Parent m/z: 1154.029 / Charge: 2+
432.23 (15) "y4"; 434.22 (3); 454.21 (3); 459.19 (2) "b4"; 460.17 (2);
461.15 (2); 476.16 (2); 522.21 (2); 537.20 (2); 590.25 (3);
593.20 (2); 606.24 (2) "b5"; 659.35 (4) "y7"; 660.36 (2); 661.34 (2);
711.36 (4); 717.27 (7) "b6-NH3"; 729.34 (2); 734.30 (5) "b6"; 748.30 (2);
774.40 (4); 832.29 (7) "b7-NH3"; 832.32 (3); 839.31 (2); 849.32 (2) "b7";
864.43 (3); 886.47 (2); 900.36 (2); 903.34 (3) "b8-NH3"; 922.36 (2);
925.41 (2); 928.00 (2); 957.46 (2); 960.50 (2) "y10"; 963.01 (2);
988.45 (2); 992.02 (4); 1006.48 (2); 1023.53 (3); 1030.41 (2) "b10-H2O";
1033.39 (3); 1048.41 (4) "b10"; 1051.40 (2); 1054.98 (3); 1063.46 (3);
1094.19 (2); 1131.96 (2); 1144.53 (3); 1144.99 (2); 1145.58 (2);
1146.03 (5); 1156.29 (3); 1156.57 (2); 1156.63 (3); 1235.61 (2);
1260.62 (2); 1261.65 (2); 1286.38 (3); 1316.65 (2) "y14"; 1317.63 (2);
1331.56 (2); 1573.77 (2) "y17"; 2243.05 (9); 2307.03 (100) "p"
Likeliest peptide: QAQMM[+15.9949]QDAAGPMAGLMGGLPGMK (0.55); or QAQM[+15.9949]MQDAAGPMAGLMGGLPGMK (0.35)
From protein: Nucleoid-associated protein CCNA_00269 (CCNA_00269, B8GYD9)

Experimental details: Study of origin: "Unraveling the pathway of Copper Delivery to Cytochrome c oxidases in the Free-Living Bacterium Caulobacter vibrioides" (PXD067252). Sample source (organism): Caulobacter vibrioides NA1000. Recorded for this sample: strain: NA1000; material: whole cells. Digested with trypsin. Mass spectrometer: timsTOF Pro.